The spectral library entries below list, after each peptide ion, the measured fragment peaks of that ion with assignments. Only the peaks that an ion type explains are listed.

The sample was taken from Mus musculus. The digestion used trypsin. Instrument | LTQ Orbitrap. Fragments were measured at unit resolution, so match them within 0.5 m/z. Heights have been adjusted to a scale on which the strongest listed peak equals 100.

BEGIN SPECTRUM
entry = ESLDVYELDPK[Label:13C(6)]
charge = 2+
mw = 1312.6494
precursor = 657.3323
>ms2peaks
- 232.24 / 6 <y2-H2O>
- 250.27 / 30 <y2>
- 330.36 / 4 <b3>
- 365.29 / 35 <y3>
- 427.27 / 38 <b4-H2O>
- 478.27 / 11 <y4>
- 544.32 / 16 <b5>
- 549.41 / 9 <y9++>
- 607.53 / 42 <y5>
- 648.24 / 82 <precursor-H2O++>
- 770.51 / 100 <y6>
- 771.46 / 5 <y6 M+1>
- 818.33 / 22 <b7-H2O>
- 869.48 / 22 <y7>
- 931.43 / 32 <b8-H2O>
- 949.39 / 9 <b8>
- 984.64 / 24 <y8>
- 1064.53 / 29 <b9>
END SPECTRUM
Confidence: 99%

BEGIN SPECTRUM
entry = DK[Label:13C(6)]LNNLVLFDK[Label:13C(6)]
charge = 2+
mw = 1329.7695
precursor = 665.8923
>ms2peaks
- 268.22 / 10 <y2>
- 415.33 / 19 <y3>
- 528.34 / 27 <y4>
- 608.57 / 36 <y10++>
- 627.51 / 12 <y5>
- 657.09 / 100 <precursor-H2O++>
- 686.48 / 23 <b6-H2O>
- 687.58 / 12 <b6-H2O M+1>
- 740.53 / 7 <y6>
- 899.56 / 10 <b8-NH3>
- 968.57 / 38 <y8>
- 969.57 / 10 <y8 M+1>
- 1063.62 / 12 <b9>
- 1081.63 / 40 <y9>
- 1082.64 / 8 <y9 M+1>
- 1178.72 / 16 <b10>
END SPECTRUM
Confidence: 99%